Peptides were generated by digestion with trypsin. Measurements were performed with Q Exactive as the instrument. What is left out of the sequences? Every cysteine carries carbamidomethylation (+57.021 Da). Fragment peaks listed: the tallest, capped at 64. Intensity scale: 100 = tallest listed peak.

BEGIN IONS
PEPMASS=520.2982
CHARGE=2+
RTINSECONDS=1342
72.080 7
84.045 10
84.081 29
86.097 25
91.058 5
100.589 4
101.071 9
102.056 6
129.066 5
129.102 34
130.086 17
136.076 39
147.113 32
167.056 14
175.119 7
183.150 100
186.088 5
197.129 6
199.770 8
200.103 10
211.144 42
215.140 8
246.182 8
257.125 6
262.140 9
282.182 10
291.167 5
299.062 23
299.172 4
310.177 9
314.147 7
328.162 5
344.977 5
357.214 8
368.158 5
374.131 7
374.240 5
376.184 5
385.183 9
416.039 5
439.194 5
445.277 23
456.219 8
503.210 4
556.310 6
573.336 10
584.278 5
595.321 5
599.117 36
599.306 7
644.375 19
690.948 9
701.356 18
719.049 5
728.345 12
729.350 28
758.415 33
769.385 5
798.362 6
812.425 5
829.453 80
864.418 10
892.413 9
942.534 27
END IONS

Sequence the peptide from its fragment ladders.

The precursor appears at m/z 520.2982 with charge 2+; its neutral mass is 1038.582 Da.

y series (read from the C-terminus; start 19.018, water plus a proton):
y1 147.113: +128.095 = K
y2 246.182: +99.069 = V
y3 374.240: +128.058 = Q
y4 445.277: +71.037 = A
y5 573.336: +128.059 = Q
y6 644.375: +71.039 = A
y7 758.415: +114.040 = N
y8 829.453: +71.038 = A
y9 942.534: +113.081 = L/I
Intact peptide (MH+) less the final y ion: 97.06 = P

Reading from the N-terminal end, the b series starts at a proton (1.007):
b2 211.144: +210.137 = perhaps L/I + P (order unknown)
b3 282.182: +71.038 = A
b ion 595.321: +313.139 = an open gap

PLANAQAQVK, calculated mass 1038.582 Da, is the peptide that was matched. The ladders do not distinguish L from I.

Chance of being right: 99%
Fragment annotation: 72.080 -> V immonium, 84.045 -> Q-NH3 immonium, 84.081 -> K-NH3 immonium, 86.097 -> L/I immonium, 101.071 -> Q immonium, 129.102 -> y1-H2O+, 130.086 -> y1-NH3+, 147.113 -> y1+, 183.150 -> a2+, 186.088 -> internal AN, 200.103 -> internal AQ, 211.144 -> b2+, 246.182 -> y2+, 257.125 -> internal ANA, 282.182 -> b3+, 299.172 -> internal LAN, 314.147 -> internal NAQ, 328.162 -> internal QAQ, 357.214 -> y3-NH3+, 374.240 -> y3+, 385.183 -> internal ANAQ, 445.277 -> y4+, 556.310 -> y5-NH3+, 573.336 -> y5+, 595.321 -> b6+, 644.375 -> y6+, 758.415 -> y7+, 812.425 -> y8-NH3+, 829.453 -> y8+, 942.534 -> y9+